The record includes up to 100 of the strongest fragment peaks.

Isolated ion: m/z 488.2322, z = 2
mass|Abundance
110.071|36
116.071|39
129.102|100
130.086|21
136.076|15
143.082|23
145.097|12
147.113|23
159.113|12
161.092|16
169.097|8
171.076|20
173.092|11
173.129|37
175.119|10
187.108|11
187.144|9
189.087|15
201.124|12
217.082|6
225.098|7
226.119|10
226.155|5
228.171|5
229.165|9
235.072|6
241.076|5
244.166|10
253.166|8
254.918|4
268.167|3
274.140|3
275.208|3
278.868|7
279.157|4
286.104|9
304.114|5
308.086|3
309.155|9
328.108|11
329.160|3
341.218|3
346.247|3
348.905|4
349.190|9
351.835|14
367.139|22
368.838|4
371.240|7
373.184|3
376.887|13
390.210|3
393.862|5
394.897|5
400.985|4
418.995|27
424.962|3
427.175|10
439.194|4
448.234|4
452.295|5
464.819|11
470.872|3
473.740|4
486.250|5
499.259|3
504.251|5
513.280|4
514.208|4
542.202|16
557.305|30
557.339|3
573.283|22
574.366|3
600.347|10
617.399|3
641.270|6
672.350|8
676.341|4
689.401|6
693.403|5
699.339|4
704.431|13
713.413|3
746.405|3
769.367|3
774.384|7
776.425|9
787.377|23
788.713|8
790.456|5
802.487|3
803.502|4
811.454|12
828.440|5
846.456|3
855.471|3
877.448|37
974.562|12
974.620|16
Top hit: STDVSHCVK
Est. probability: 99%
Alternative assignments: nothing close
Modified residues: none
Precursor mass error: +0.7 ppm
Matched intensity: 33%
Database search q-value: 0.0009
Taxon: Homo sapiens
Neutral mass: 974.450 Da
Residues the ladder does not order: S1-T2, C7-V8
Matched peaks: {"immonium H": 110.071, "y1-18": 129.102, "y1-17": 130.086, "y1": 147.113, "a2": 161.092, "b2-18": 171.076, "b2": 189.087, "y2-18": 228.171, "b3-18": 286.104, "b3": 304.114, "int(SHC)": 328.108, "y3": 349.190, "int(VSHC)": 427.175, "int(DVSH)": 439.194, "y4": 486.250, "y5": 573.283, "y6": 672.350, "y7-18": 769.367, "y7": 787.377}

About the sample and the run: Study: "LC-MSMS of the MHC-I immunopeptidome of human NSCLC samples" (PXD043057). Sample organism: Homo sapiens. Sample details: material: lung tumor tissue; clinical group: non-small cell lung carcinoma; extract: MHC class I immunoprecipitation (W6/32), eluted peptides. Undigested sample; no protease applied. The spectra were recorded on orbitrap.